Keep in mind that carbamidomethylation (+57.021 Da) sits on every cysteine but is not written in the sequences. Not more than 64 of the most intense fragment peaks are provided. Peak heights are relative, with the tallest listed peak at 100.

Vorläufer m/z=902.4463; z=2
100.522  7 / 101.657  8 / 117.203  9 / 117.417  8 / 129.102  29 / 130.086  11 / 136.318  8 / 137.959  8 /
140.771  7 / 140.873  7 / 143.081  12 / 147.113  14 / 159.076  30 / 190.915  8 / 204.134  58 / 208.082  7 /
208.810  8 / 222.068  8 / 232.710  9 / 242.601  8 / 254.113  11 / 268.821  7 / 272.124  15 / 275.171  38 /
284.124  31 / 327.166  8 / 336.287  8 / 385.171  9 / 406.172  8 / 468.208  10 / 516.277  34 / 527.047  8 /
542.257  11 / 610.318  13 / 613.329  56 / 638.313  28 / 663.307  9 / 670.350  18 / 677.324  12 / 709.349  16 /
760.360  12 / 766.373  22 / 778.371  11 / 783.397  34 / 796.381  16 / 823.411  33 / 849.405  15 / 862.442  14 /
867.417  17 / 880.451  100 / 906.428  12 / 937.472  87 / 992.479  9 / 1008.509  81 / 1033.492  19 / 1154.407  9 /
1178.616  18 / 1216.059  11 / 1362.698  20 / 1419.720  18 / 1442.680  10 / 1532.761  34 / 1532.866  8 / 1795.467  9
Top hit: TGP(+15.99)P(+15.99)GPSGIAGPP(+15.99)GPP(+15.99)GAAGK [75%]
Neutral mass: 1802.878 Da
Annotated peaks:
100.522  7 <none> / 101.657  8 <none> / 117.203  9 <none> / 117.417  8 <none> / 129.102  29 <y1-H2O> / 130.086  11 <y1-NH3> / 136.318  8 <none> / 137.959  8 <none> /
140.771  7 <none> / 140.873  7 <none> / 143.081  12 <int AA> / 147.113  14 <y1> / 159.076  30 <b2> / 190.915  8 <none> / 204.134  58 <y2> / 208.082  7 <none> /
208.810  8 <none> / 222.068  8 <none> / 232.710  9 <none> / 242.601  8 <none> / 254.113  11 <b3-H2O> / 268.821  7 <none> / 272.124  15 <b3> / 275.171  38 <y3> /
284.124  31 <int GP(+15.99)P(+15.99)> / 327.166  8 <none> / 336.287  8 <none> / 385.171  9 <b4> / 406.172  8 <none> / 468.208  10 <int P(+15.99)P(+15.99)GPS> / 516.277  34 <y6> / 527.047  8 <none> /
542.257  11 <none> / 610.318  13 <none> / 613.329  56 <y7> / 638.313  28 <none> / 663.307  9 <none> / 670.350  18 <y8> / 677.324  12 <none> / 709.349  16 <none> /
760.360  12 <none> / 766.373  22 <y9-NH3> / 778.371  11 <b9-H2O> / 783.397  34 <y9> / 796.381  16 <b9> / 823.411  33 <y19++> / 849.405  15 <b10-H2O> / 862.442  14 <none> /
867.417  17 <b10> / 880.451  100 <y10> / 906.428  12 <b11-H2O> / 937.472  87 <y11> / 992.479  9 <none> / 1008.509  81 <y12> / 1033.492  19 <none> / 1154.407  9 <none> /
1178.616  18 <y14> / 1216.059  11 <none> / 1362.698  20 <y16> / 1419.720  18 <y17> / 1442.680  10 <none> / 1532.761  34 <y18> / 1532.866  8 <none> / 1795.467  9 <none>

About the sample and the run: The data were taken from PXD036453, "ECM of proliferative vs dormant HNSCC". Species listed for the study: Homo sapiens and Mus musculus. Experimental condition: strain: HEp3; material: tumor xenograft; health: head and neck squamous cell carcinoma; tumor state: proliferative; extract: decellularized ECM-enriched insoluble fraction. Peptides were produced with trypsin as the protease. Acquisition was done on LTQ Orbitrap Velos.